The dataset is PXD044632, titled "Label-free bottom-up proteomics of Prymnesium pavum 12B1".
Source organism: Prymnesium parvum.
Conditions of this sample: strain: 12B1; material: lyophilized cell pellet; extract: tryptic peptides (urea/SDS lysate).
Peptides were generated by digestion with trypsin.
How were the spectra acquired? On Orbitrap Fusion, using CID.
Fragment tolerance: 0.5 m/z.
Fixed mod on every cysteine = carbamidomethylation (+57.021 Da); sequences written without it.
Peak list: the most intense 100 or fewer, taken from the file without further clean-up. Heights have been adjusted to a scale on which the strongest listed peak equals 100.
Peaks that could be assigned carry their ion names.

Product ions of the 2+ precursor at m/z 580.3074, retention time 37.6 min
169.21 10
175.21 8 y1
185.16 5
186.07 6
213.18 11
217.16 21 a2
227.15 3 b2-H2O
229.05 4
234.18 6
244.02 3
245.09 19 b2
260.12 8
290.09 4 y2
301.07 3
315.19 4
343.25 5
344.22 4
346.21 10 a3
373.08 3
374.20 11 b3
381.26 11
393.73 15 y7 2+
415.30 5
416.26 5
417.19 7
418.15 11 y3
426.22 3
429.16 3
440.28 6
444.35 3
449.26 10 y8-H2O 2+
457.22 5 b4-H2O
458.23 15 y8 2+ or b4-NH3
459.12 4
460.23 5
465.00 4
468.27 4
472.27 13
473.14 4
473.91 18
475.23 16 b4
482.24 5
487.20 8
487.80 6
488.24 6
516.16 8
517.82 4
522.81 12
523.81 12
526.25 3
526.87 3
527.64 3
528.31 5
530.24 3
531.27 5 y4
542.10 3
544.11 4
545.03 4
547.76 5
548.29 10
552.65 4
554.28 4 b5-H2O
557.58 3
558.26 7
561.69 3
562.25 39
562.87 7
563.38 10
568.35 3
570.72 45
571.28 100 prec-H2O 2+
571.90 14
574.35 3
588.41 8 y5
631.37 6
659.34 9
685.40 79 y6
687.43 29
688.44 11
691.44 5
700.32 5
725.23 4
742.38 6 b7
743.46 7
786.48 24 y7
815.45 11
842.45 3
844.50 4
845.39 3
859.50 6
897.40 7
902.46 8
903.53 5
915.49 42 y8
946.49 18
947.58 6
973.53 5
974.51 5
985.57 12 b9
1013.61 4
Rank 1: LMETPGIKDR
P(correct): 0.99
Molecular formula: C49H86N14O16S
Theoretical neutral mass: 1158.6067 Da
Intensity explained: 43%
Backbone bonds with an ion: 8 of 9
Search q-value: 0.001
Measured neutral mass: 1158.600 Da